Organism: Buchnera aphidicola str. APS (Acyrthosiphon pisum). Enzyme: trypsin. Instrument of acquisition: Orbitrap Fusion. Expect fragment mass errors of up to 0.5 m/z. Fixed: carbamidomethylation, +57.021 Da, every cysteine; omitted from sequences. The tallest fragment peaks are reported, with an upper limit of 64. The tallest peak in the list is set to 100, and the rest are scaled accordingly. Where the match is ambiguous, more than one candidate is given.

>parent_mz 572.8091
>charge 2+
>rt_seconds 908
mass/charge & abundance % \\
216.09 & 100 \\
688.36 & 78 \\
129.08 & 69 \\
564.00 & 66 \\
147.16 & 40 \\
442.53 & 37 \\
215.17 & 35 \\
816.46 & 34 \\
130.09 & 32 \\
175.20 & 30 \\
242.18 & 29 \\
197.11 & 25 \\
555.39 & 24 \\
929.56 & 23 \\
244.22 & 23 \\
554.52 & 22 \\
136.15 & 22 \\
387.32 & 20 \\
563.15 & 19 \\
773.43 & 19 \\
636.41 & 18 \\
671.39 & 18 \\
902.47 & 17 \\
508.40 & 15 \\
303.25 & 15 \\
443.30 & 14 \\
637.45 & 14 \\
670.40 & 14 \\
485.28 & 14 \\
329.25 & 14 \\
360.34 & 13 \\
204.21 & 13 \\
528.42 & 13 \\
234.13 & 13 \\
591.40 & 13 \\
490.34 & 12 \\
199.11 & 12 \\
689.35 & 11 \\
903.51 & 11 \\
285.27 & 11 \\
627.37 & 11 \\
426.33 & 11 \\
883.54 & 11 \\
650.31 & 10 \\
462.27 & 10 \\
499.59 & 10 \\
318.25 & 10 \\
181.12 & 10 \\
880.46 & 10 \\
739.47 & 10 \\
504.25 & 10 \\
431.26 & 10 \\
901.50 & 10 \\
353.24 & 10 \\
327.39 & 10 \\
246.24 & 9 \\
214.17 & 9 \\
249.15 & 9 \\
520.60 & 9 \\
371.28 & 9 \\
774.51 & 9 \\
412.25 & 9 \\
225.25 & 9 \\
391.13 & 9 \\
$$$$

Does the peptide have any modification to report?
No, none to report.

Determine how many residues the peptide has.
A total of 10 residues.

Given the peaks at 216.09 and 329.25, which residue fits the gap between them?
The separation is 113.16, consistent with leucine or isoleucine (L/I) at residue mass 113.08.

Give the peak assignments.
y1 147.16 | y2 204.21 | y3 318.25 | y4 504.25 | y5 591.40 | y6 688.36 | y7 816.46 | y8 929.56 | b2 216.09 | b3 329.25 | y1-H2O 129.08 | y6-H2O 670.40 | y6-NH3 671.39 | b2-NH3 199.11 | parent-H2O^2+ 564.00 | y6 13C 689.35

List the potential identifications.
  SQIKPSWNGK (99%)